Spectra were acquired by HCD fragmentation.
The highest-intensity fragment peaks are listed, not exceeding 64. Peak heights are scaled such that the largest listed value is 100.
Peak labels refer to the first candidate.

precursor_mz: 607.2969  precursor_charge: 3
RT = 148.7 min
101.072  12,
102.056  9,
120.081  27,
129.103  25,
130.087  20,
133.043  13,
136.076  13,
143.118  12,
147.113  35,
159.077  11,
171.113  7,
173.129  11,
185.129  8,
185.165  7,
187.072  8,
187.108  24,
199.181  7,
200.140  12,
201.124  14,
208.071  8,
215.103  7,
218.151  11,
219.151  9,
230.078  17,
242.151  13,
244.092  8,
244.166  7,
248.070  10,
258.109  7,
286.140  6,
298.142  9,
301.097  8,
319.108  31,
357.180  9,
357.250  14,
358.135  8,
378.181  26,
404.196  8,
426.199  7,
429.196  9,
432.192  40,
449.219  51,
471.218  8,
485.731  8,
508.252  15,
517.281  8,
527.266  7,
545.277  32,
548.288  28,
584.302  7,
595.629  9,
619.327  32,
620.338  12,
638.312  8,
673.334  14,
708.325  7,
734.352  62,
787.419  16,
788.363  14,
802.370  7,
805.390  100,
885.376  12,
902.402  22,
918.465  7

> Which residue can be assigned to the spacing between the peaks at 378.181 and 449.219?
The interval measures 71.038 and matches alanine (A), residue mass 71.037.

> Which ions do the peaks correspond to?
147.113 (y1) | 218.151 (y2) | 378.181 (y3) | 449.219 (y4) | 548.288 (y5) | 619.327 (y6) | 734.352 (y7) | 805.390 (y8) | 638.312 (y12(2+)) | 248.070 (b2) | 319.108 (b3) | 432.192 (b4) | 545.277 (b5) | 673.334 (b6) | 788.363 (b7) | 902.402 (b8) | 129.103 (y1-H2O) | 130.087 (y1-NH3) | 200.140 (y2-H2O) | 201.124 (y2-NH3) | 508.252 (y10-NH3(2+)) | 301.097 (b3-H2O) | 527.266 (b5-H2O) | 885.376 (b8-NH3) | 133.043 (a1) | 404.196 (a4) | 517.281 (a5) | 143.118 (internal AV-CO) | 159.077 (internal SA) | 171.113 (internal AV) | 185.129 (internal AL) | 187.072 (internal AD) | 230.078 (internal DN) | 242.151 (internal LQ) | 244.092 (internal QD) | 258.109 (internal ADA) | 286.140 (internal DAV) | 357.180 (internal LQD) | 358.135 (internal QDN) | 471.218 (internal LQDN) | 101.072 (imm(Q))

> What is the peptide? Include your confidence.
C[Carbamidomethyl]SALLQDNIADAVAC[Carbamidomethyl]AK
Match probability: 99%

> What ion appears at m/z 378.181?
The signal at m/z 378.181 is annotated y3: the last 3 residues (CAK), charge 1+.

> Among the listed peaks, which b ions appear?
b2, b3, b4, b5, b6, b7 and b8.

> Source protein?
Lysozyme C (LYZ, P61626), residues 99 to 115.